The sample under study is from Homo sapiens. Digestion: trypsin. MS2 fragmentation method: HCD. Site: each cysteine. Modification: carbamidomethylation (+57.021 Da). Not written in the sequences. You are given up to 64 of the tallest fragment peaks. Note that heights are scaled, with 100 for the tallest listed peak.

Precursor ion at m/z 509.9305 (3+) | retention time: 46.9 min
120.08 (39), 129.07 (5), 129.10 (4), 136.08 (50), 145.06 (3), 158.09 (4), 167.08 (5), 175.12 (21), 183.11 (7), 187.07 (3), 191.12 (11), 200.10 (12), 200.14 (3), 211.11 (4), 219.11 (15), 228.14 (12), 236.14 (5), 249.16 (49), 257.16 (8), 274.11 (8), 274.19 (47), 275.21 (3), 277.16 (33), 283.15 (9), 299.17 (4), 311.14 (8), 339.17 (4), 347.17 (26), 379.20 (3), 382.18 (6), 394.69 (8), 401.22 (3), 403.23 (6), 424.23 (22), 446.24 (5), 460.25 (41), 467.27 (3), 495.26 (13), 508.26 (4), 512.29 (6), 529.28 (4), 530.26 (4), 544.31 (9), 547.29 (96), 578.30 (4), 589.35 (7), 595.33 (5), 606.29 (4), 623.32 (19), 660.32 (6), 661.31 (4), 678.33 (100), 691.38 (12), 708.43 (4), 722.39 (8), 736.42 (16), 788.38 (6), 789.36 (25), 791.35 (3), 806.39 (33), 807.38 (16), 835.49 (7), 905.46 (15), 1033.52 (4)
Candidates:
- LYFAQVQMSGEVR - confident
Chemical formula: C68H106N18O20S
Precursor mass error: +9.5 ppm
Cleavages seen: 11 of 12
Protein match: Calcipressin-3 (RCAN3, Q9UKA8)
Location: 119-131
Organism: Homo sapiens
Neutral mass: 1526.770 Da
Residues whose order the peaks leave open: L1-Y2
Annotation: 175.12 -> y1 | 274.19 -> y2 | 403.23 -> y3 | 460.25 -> y4 | 547.29 -> y5 | 678.33 -> y6 | 806.39 -> y7 | 905.46 -> y8 | 1033.52 -> y9 | 277.16 -> b2 | 424.23 -> b3 | 495.26 -> b4 | 623.32 -> b5 | 722.39 -> b6 | 158.09 -> y1-NH3 | 257.16 -> y2-NH3 | 529.28 -> y5-H2O | 530.26 -> y5-NH3 | 660.32 -> y6-H2O | 661.31 -> y6-NH3 | 788.38 -> y7-H2O | 789.36 -> y7-NH3 | 394.69 -> y7-H2O++ | 508.26 -> y9-H2O++ | 606.29 -> b5-NH3 | 249.16 -> a2 | 467.27 -> a4 | 595.33 -> a5 | 145.06 -> SG internal | 187.07 -> GE internal | 191.12 -> FA-CO internal | 200.10 -> AQ internal | 200.14 -> QV-CO internal | 219.11 -> FA internal | 228.14 -> QV internal | 274.11 -> SGE internal | 283.15 -> YF-CO internal | 299.17 -> AQV internal | 311.14 -> YF internal | 347.17 -> FAQ internal | 382.18 -> YFA internal | 446.24 -> FAQV internal | 120.08 -> Imm-F | 136.08 -> Imm-Y